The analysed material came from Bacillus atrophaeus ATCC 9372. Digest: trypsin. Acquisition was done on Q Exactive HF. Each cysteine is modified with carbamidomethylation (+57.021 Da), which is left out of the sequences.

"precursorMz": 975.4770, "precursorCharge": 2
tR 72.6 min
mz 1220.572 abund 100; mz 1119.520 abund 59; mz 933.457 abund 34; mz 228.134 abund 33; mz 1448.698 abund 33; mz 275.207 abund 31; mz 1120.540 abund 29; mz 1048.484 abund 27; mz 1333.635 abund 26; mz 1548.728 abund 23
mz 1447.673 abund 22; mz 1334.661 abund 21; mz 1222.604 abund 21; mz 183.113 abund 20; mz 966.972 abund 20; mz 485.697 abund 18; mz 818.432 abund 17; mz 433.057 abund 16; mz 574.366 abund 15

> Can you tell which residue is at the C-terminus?
It is lysine (K).

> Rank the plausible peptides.
LNSSTNLTADDDEWLKK
P(correct): 99%

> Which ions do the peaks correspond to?
275.207 is y2; 574.366 is y4; 818.432 is y6; 933.457 is y7; 1048.484 is y8; 1119.520 is y9; 1220.572 is y10; 1333.635 is y11; 1447.673 is y12; 1548.728 is y13; 228.134 is b2

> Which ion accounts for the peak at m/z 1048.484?
m/z 1048.484 is due to y8, that is, the last 8 residues (DDDEWLKK), charge 1+.

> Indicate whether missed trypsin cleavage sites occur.
1 left uncut: after K16.

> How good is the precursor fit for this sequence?
The computed m/z is 975.4762; the error is therefore +0.8 ppm.